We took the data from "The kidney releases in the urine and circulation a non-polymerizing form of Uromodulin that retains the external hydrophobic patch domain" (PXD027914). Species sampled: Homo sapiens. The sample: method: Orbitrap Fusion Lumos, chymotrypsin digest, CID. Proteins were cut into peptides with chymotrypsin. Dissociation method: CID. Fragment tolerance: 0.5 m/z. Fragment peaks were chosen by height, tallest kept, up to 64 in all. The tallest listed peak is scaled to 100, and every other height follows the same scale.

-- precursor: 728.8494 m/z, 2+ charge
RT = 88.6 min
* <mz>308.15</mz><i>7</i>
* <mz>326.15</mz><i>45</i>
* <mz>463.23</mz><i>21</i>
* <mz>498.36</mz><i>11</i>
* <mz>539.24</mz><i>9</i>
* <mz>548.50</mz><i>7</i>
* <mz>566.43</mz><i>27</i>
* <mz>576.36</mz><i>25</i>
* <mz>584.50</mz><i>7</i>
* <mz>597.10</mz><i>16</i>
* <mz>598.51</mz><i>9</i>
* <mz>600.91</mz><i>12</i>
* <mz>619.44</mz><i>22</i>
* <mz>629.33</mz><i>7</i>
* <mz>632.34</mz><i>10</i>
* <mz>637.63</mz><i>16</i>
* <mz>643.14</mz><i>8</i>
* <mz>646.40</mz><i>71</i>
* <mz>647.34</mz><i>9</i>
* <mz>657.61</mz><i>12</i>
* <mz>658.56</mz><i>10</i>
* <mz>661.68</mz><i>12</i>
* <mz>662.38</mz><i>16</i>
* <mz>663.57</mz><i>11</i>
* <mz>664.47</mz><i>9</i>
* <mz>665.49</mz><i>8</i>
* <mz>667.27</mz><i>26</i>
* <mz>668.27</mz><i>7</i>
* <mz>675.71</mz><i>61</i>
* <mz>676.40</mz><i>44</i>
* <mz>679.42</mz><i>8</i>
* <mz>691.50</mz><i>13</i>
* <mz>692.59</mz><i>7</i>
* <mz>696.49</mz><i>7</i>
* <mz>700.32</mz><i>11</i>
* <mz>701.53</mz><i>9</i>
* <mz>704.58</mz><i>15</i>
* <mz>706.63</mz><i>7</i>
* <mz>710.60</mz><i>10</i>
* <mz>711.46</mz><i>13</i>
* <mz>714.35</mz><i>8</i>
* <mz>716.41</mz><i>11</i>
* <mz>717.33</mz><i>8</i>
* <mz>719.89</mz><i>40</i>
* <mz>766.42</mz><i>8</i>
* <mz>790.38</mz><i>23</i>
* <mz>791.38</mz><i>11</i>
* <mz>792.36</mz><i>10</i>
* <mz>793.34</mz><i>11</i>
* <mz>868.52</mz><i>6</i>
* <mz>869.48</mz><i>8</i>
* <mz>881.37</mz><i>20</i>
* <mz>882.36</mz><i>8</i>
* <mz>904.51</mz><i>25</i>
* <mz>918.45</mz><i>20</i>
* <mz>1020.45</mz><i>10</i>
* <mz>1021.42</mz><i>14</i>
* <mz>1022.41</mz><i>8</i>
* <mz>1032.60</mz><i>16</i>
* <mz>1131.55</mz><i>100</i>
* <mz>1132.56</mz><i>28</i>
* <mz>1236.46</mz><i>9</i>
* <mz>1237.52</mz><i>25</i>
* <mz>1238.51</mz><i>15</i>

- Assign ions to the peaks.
  * 326.15 = y2 +C[Carbamidomethyl]F
* 539.24 = y4 +NV
* 667.27 = y5 +Q
* 766.42 = y6 +V
* 881.37 = y7 +D
* 576.36 = b5
* 790.38 = b7 +DV
* 918.45 = b8 +Q
* 1032.60 = b9 +N
* 1131.55 = b10 +V
* 566.43 = b10++
* 646.40 = b11++ +C[Carbamidomethyl]
* 308.15 = y2-H2O
* 719.89 = p-H2O++
* 668.27 = y5 M+1
* 791.38 = b7 M+1
* 882.36 = y7 M+1
* 1132.56 = b10 M+1

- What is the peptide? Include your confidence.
  - HEPLVDVQNVC[Carbamidomethyl]F [almost certain]

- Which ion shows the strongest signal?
  The signal at m/z 1131.55 is annotated b10: the first 10 residues (HEPLVDVQNV), charge 1+.

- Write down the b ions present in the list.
  b5, b7, b8, b9, b10 and b11.

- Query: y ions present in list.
  y2, y4, y5, y6 and y7.